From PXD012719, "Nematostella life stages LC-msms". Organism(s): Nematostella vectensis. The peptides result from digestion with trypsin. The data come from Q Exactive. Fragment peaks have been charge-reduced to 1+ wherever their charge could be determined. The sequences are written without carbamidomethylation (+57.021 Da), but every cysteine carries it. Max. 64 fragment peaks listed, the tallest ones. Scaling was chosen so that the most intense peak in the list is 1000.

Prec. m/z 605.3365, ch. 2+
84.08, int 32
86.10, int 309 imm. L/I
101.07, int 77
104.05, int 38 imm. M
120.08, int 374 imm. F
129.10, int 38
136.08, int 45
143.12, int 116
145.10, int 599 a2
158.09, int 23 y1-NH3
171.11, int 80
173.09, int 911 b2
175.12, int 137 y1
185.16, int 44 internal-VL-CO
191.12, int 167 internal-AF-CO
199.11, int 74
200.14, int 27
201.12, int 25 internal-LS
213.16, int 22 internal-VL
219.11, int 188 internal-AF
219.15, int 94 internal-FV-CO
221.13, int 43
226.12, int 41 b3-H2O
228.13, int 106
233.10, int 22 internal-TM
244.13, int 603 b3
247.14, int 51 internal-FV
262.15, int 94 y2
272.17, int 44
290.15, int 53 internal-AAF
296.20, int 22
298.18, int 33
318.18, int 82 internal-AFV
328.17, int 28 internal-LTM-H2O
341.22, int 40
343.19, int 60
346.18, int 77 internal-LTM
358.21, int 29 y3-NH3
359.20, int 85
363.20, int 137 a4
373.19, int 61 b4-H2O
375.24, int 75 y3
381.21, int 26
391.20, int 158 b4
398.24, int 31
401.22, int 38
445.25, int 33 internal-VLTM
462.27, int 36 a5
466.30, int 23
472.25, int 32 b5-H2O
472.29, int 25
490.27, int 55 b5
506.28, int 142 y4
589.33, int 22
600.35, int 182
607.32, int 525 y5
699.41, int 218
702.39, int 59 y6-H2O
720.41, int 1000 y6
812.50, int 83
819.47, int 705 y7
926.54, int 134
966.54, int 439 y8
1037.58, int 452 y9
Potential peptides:
* TAAFVLTMLSR 99%
Elemental formula: C54H92N14O15S
Calculated mass: 1208.6587 Da
Precursor error: -0.2 ppm
Matched intensity: 82%
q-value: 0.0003
Precursor neutral mass: 1208.658 Da
Order not fixed by the main ion series: T1-A2